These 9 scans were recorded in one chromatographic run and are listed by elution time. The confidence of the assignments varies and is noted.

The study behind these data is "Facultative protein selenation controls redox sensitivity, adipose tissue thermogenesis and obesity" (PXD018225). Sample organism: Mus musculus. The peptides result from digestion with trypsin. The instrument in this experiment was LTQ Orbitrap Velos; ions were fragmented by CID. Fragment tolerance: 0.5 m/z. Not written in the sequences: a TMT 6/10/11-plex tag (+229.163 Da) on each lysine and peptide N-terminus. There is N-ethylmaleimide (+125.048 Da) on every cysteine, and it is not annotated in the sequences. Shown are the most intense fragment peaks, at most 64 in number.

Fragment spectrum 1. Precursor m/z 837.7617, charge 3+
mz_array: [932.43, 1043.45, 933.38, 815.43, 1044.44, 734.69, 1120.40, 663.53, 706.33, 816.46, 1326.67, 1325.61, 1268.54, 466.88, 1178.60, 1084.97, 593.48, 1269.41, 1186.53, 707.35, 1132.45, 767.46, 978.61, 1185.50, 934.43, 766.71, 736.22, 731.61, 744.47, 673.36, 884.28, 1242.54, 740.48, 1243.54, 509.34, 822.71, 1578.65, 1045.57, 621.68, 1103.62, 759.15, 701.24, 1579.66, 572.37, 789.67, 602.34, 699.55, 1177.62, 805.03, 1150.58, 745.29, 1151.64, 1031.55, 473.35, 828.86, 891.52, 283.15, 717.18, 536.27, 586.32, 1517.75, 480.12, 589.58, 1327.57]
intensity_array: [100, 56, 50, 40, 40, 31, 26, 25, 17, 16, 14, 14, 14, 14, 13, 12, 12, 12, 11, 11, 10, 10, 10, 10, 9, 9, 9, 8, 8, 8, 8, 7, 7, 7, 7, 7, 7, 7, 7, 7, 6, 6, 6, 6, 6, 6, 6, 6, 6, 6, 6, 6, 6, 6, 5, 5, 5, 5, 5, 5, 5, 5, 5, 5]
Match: GMIAAAACPQGPGVPEPEHAPR with an M+1 precursor, very strong
Peak labels:
mz,ion
466.88,y8 2+
480.12,y4
589.58,y16 3+
593.48,y11 2+
602.34,b4
621.68,y12 2+
663.53,b11 2+
673.36,b5
706.33,y6
731.61,b13-H2O 2+
734.69,y14 2+
740.48,b13 2+
744.47,b6
815.43,b7
816.46,b7 isotope
884.28,y16 2+
932.43,y8
933.38,y8 isotope
1031.55,y9
1043.45,b8
1044.44,b8 isotope
1084.97,b19 2+
1103.62,y21-H2O 2+
1120.40,b20 2+
1185.50,y11
1242.54,y12
1243.54,y12 isotope
1268.54,b10
1269.41,b10 isotope
1325.61,b11
1326.67,b11 isotope
1578.65,b14
1579.66,b14 isotope

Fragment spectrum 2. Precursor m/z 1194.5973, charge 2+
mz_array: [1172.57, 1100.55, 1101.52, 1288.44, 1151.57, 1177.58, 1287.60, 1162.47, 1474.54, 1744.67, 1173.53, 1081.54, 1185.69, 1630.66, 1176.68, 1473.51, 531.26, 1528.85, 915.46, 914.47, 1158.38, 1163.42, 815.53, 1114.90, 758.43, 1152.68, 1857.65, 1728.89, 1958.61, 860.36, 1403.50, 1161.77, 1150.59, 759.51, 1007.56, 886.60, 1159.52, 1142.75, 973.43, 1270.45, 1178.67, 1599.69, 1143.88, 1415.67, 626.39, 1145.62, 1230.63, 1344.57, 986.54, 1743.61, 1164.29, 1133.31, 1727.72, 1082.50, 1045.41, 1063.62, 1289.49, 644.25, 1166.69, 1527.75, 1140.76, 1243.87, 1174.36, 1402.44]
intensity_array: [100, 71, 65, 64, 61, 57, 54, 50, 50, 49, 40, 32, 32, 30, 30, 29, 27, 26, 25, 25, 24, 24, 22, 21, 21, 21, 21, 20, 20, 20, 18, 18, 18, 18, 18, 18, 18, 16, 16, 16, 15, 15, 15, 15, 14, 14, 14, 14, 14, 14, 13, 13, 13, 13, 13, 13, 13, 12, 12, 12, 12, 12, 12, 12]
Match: SLTIN[+0.9840]GVADENALAEECQR, moderate / SLTINGVADEN[+0.9840]ALAEECQR, very weak
Peak labels (top candidate):
mz,ion
531.26,b3 or y3
626.39,b4-H2O
644.25,y10 2+ or b4
815.53,y14 2+
860.36,y6
915.46,b7
973.43,y7
986.54,b8
1158.38,y9
1159.52,y9 isotope
1185.69,precursor-H2O 2+
1230.63,b10
1270.45,y10-NH3
1287.60,y10
1344.57,b11
1402.44,y11
1415.67,b12
1473.51,y12
1528.85,b13
1599.69,b14
1728.89,b15
1744.67,y15
1857.65,y16

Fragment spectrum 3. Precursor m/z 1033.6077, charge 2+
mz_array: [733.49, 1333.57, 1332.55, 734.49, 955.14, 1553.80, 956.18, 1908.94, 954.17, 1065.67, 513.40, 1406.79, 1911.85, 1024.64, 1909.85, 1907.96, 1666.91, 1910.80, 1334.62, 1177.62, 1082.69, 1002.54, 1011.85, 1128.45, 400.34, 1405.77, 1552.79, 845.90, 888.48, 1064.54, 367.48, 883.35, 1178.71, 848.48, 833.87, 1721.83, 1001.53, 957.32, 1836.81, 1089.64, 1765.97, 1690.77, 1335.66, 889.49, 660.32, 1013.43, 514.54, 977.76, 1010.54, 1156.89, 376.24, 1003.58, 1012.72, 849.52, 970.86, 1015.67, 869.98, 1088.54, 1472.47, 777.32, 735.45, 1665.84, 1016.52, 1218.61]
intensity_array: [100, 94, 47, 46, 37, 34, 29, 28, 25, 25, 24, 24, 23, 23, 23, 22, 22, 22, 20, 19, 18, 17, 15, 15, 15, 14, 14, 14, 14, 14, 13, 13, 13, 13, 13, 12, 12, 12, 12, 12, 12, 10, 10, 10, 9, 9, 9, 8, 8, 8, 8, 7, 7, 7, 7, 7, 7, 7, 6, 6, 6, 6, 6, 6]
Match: AVLFCLSEDKK with an M+1 precursor, very strong
Peak labels:
mz,ion
376.24,y1
400.34,b2
513.40,b3
514.54,b3 isotope
660.32,b4
733.49,y2
734.49,y2 isotope
777.32,y8 2+
848.48,y3
849.52,y3 isotope
883.35,y10 2+
888.48,b5
889.49,b5 isotope
977.76,y4
1001.53,b6
1064.54,y5
1088.54,b7
1177.62,y6
1178.71,y6 isotope
1332.55,b9
1405.77,y7
1552.79,y8
1665.84,y9

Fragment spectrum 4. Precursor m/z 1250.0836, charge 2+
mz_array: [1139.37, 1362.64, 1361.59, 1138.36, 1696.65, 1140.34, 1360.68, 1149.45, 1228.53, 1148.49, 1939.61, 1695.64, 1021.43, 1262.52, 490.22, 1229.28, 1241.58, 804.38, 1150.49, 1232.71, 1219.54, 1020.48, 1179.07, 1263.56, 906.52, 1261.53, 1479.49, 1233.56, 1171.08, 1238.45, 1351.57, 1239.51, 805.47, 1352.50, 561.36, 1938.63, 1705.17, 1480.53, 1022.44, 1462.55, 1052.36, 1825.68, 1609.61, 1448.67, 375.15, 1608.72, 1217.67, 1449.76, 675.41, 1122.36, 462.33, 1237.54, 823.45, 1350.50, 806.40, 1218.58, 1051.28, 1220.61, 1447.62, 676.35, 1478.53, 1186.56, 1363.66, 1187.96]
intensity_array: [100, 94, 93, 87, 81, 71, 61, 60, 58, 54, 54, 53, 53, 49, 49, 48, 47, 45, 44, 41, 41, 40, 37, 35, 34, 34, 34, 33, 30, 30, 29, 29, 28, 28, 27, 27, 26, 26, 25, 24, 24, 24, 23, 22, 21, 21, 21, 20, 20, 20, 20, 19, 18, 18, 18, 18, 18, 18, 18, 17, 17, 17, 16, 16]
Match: MTVNESEQLVSCSMDDTVR with an M+1 precursor, moderate / MTVNESEQ[+0.9840]LVSCSMDDTVR, very weak
Either deamidation, or the instrument picked a heavier isotope.
Peak labels (top candidate):
mz,ion
375.15,y3
462.33,b2
490.22,y4
561.36,b3
675.41,b4
804.38,b5
805.47,b5 isotope
823.45,y7
1020.48,b7
1051.28,y8
1138.36,y9
1148.49,b8
1237.54,y10
1261.53,b9
1350.50,y11
1360.68,b10
1447.62,b11
1478.53,y12

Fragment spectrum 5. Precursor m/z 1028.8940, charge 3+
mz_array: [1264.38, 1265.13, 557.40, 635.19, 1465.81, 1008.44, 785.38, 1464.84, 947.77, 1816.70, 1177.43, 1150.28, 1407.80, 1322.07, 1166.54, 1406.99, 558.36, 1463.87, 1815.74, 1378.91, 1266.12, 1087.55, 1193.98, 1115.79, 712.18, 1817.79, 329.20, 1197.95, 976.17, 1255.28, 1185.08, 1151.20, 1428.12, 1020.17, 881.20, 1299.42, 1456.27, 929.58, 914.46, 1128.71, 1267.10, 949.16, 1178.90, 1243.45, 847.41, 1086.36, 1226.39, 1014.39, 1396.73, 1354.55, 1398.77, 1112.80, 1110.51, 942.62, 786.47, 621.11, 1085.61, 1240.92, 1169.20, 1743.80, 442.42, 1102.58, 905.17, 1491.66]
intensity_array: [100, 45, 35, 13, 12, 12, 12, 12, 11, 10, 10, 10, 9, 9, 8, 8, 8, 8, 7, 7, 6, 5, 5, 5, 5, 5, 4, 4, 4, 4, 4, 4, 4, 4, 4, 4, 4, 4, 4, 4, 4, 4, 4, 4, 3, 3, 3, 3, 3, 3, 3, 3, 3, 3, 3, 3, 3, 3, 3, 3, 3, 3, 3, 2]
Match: VIDPVTGKPCAGTAYLESPLSEPR with an M+1 precursor, very strong
Peak labels:
mz,ion
329.20,b1
442.42,b2
557.40,b3
558.36,b3 isotope
635.19,b8 2+
785.38,y7
786.47,y7 isotope
914.46,y8
947.77,b14 2+
1020.17,b15-H2O 2+
1085.61,b16 2+
1115.79,y18 2+
1150.28,b17 2+
1166.54,y19 2+
1264.38,y21 2+
1322.07,y22 2+
1406.99,b22 2+
1815.74,y16

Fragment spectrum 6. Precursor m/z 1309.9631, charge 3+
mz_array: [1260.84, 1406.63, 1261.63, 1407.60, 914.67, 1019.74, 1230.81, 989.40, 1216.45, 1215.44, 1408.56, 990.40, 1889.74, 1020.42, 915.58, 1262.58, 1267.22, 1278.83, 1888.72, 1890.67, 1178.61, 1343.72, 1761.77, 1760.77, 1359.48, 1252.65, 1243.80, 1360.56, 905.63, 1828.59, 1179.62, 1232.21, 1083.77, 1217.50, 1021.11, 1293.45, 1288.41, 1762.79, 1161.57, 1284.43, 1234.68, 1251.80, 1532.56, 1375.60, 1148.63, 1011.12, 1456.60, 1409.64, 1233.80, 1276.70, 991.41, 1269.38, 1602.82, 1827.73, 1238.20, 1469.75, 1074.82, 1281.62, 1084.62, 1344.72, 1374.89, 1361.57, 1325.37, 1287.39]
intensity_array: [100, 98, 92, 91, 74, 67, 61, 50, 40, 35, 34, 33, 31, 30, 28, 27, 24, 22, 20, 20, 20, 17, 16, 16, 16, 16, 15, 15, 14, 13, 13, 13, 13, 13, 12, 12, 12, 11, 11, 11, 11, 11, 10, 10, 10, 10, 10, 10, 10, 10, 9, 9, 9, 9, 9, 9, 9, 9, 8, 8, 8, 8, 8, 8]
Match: M[+15.9949]LFSPEEVDLPQEQPLPDQQGSPEPGEESLSDR with an M+2 precursor, moderate / MLFSP[+15.9949]EEVDLPQEQPLPDQQGSPEPGEESLSDR with an M+2 precursor, very weak
The site of the modification is ambiguous.
Peak labels (top candidate):
mz,ion
914.67,y17 2+
989.40,y9
990.40,y9 isotope
1019.74,y19 2+
1178.61,b8
1179.62,b8 isotope
1215.44,y11
1260.84,y23 2+
1284.43,y12-H2O or b20 2+
1293.45,b9
1359.48,y13
1360.56,y13 isotope
1374.89,y25 2+
1406.63,b10
1407.60,b10 isotope
1760.77,b13
1761.77,b13 isotope
1827.73,y17
1888.72,b14

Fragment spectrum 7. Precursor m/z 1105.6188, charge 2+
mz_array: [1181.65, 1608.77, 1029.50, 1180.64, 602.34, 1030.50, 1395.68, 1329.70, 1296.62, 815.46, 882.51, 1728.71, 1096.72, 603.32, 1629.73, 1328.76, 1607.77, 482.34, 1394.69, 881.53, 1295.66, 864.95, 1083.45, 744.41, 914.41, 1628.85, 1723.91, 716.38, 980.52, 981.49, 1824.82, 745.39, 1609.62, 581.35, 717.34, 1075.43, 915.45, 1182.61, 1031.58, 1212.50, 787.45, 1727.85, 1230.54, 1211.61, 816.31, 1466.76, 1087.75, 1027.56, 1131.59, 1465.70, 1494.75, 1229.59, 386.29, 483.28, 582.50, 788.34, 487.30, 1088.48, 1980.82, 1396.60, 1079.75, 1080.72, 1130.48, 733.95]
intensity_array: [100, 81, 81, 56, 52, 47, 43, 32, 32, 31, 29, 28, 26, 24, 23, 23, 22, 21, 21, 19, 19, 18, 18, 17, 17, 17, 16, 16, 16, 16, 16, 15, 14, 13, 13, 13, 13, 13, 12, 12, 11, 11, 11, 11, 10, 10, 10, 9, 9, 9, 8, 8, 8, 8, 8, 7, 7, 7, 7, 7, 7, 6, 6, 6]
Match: GVTDNVVDTVVHYVPLPR with an M+1 precursor, strong
Peak labels:
mz,ion
386.29,b2
482.34,y4
483.28,y4 isotope
487.30,b3
581.35,y5
602.34,b4
603.32,b4 isotope
716.38,b5
744.41,y6
787.45,a6
815.46,b6
816.31,b6 isotope
881.53,y7
914.41,b7
915.45,b7 isotope
980.52,y8
1029.50,b8
1030.50,b8 isotope
1079.75,y9
1130.48,b9
1180.64,y10
1211.61,b10-H2O
1212.50,b10-NH3
1229.59,b10
1295.66,y11
1328.76,b11
1394.69,y12
1465.70,b12
1607.77,y14
1628.85,b13
1727.85,b14
1824.82,b15

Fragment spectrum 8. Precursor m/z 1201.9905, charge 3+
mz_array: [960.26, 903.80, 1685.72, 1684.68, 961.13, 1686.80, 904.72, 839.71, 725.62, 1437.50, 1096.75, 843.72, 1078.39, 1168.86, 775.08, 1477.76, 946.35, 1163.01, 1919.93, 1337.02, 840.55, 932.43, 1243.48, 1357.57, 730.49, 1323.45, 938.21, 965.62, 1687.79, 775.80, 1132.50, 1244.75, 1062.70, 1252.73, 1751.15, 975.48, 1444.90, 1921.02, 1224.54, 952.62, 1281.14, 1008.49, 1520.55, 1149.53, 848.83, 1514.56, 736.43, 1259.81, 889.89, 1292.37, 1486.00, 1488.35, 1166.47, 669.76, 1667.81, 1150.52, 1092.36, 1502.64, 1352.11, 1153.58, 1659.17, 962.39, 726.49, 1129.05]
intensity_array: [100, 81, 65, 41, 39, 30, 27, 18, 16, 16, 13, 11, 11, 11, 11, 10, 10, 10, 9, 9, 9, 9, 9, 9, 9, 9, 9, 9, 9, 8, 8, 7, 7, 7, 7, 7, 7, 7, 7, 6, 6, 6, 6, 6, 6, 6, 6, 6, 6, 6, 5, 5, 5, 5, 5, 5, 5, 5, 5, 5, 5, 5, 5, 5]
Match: SLDKGTLYIVEQIPTYVEYSDQTNVLR with an M+1 precursor, strong
Peak labels:
mz,ion
725.62,b9 2+
730.49,y6
775.08,b10 2+
839.71,b11 2+
903.80,b12 2+
932.43,y8
960.26,b13 2+
1008.49,b14 2+
1078.39,y9-NH3
1224.54,y10
1437.50,b21 2+
1667.81,y14-NH3
1684.68,y14

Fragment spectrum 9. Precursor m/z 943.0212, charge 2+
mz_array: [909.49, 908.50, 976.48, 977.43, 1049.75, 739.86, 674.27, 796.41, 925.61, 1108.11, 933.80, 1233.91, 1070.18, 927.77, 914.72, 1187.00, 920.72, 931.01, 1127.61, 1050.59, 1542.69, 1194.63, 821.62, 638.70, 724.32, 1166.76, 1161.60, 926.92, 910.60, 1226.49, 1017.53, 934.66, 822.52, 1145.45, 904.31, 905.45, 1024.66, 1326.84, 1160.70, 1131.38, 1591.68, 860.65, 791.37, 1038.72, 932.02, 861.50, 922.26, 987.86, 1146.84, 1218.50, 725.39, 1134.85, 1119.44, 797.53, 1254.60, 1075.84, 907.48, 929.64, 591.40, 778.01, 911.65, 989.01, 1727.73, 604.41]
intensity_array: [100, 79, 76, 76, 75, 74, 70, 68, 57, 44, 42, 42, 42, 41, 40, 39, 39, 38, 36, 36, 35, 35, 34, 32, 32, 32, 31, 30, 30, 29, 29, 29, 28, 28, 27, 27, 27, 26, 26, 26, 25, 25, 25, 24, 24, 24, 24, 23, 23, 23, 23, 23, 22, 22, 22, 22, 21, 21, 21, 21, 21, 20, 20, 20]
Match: unknown